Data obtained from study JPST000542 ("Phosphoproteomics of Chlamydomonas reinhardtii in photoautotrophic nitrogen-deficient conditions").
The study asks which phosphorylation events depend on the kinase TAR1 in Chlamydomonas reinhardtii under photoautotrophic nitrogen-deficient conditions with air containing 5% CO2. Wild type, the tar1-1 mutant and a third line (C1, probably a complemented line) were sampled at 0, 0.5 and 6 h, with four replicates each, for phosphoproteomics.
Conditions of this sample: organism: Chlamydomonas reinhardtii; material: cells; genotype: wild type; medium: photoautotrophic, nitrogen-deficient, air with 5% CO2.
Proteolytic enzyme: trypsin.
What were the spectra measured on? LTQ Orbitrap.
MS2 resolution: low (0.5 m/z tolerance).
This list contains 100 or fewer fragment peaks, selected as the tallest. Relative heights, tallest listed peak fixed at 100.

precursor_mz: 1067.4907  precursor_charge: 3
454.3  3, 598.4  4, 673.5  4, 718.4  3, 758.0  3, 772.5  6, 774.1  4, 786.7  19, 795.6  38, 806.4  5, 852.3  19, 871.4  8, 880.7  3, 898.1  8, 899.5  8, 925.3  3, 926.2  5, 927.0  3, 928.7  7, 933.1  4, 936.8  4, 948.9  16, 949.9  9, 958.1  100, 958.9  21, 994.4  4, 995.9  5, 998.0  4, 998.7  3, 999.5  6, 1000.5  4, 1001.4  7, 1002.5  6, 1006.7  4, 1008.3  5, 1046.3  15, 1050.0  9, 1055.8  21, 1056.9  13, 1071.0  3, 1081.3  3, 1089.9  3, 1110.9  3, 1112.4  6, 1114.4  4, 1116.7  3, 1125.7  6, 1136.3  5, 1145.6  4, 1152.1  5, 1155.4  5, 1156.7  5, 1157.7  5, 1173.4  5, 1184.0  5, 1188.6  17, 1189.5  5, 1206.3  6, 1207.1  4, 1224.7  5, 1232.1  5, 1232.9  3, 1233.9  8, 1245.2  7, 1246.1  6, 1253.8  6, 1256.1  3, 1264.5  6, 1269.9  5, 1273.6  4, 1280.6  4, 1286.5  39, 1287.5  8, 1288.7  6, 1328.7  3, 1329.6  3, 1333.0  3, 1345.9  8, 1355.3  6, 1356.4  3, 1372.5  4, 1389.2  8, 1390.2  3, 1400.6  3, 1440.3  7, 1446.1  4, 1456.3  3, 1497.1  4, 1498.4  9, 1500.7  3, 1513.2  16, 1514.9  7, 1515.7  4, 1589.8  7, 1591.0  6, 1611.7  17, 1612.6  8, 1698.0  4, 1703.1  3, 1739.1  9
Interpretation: AAS[Phospho]DRDSDAGM[Oxidation]LPDLPM[Oxidation]LGSAGSTVNLSALR (85%) or AASDRDS[Phospho]DAGM[Oxidation]LPDLPM[Oxidation]LGSAGSTVNLSALR (15%)
These differ only in where the modification sits.
PTMs: phosphorylation on S3, oxidation on M11 and oxidation on M17 | Calculated monoisotopic mass: 3199.4527 Da | Precursor mass error: -0.7 ppm | Matched intensity: 45% | Cleavages seen: 8 of 30 | Neutral mass: 3199.450 Da
Peak labels, taking the likeliest candidate: b6-H3PO4 at 598.4 | y7 at 772.5 | y16-H2O^2 or y16-NH3^2 at 786.7 | y16^2 at 795.6 | y17^2 at 852.3 | b9-H3PO4 at 871.4 | y19-H2O^2 at 948.9 | y19^2 at 958.1 | y10-H2O at 999.5 | y10-H2O iso1 at 1000.5 | y22^2 at 1116.7 | y23^2 at 1152.1 | y12-H2O at 1157.7 | b11 at 1173.4 | b12-H3PO4 at 1188.6 | b12-H3PO4 iso1 at 1189.5 | b12 at 1286.5 | b12 iso1 at 1287.5 | y14 at 1345.9 | b14-H3PO4 at 1400.6 | b14 at 1498.4 | y16 at 1589.8 | b15 at 1611.7 | b15 iso1 at 1612.6